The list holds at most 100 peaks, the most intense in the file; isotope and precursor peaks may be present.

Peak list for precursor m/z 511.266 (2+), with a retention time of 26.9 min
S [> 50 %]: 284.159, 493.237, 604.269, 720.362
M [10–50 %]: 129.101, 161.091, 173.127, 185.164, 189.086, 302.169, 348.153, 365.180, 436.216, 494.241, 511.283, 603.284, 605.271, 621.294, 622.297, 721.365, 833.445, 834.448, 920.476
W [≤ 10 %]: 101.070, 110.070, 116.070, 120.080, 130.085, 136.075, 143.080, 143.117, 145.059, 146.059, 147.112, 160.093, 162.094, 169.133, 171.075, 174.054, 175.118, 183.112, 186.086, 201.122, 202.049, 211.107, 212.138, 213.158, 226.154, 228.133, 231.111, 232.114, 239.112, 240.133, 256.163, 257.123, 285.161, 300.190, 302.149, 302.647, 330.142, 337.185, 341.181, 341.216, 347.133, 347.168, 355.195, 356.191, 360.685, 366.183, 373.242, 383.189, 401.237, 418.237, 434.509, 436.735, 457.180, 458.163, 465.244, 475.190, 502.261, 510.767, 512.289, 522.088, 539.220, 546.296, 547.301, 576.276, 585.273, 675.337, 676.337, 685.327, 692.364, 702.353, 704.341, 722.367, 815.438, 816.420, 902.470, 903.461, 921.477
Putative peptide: TSIVQGAW(+31.99)K (0.90)
Modified residues: dioxidation on W8
Chemical formula: C45H72N12O15
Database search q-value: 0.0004
Protein match: Carbonic anhydrase 2 (Fjoh_4763, A5FAL3)
Observed mass: 1020.517 Da
Residues whose order the peaks leave open: none
Assignments:
720.362	y6
493.237	y4
604.269	y5-NH3
284.159	b3-H2O
621.294	y5
721.365	y6+i
833.445	y7
189.086	b2
161.091	a2
605.271	y5-NH3+i
302.169	b3
348.153	y2-NH3
834.448	y7+i
185.164	internal IV-CO
365.180	y2
494.241	y4+i
129.101	y1-H2O
622.297	y5+i
920.476	y8
436.216	y3
173.127	internal SI-CO
213.158	internal IV
228.133	internal VQ
147.112	y1
347.133	internal GAW(+31.99)
201.122	internal SI
285.161	b3-H2O+i
171.075	b2-H2O
475.190	internal QGAW(+31.99)
722.367	y6+2i
921.477	y8+i
101.070	immonium Q
257.123	internal QGA
130.085	y1-NH3
360.685	y6²⁺
401.237	b4
341.216	internal IVQ
502.261	parent-H2O²⁺
366.183	y2+i
373.242	a4
816.420	y7-NH3
347.168	y2-H2O
902.470	y8-H2O
300.190	internal SIV
183.112	internal SI-H2O
186.086	internal QG
356.191	internal VQGA
162.094	a2+i

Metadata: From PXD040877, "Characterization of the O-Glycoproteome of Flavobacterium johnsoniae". The material is from Flavobacterium johnsoniae UW101. Proteolysis: trypsin. Instrument: Orbitrap Fusion Lumos.